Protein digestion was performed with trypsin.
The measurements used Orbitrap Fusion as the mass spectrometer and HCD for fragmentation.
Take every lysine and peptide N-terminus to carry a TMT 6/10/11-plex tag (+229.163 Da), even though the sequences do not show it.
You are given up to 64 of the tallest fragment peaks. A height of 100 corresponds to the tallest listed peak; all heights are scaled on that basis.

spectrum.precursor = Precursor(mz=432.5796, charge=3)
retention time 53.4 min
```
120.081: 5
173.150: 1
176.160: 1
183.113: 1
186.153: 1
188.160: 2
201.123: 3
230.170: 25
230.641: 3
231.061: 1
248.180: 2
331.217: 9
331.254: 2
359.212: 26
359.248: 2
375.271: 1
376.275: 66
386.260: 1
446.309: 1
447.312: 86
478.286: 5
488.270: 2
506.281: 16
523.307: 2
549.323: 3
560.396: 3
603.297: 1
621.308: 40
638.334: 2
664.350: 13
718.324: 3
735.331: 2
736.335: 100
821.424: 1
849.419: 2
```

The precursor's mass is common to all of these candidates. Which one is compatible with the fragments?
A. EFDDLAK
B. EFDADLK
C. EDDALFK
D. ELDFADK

A, namely EFDDLAK. Matches (b and y ions) = 8 for A, 4 for B, 2 for C and 2 for D.

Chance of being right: 99%
Fragment ions:
376.275,y1
447.312,y2
560.396,y3
359.212,b1
506.281,b2
621.308,b3
736.335,b4
849.419,b5
359.248,y1-NH3
488.270,b2-H2O
603.297,b3-H2O
718.324,b4-H2O
331.217,a1
478.286,a2
821.424,a5
231.061,DD internal
120.081,Imm-F
230.170,intact tag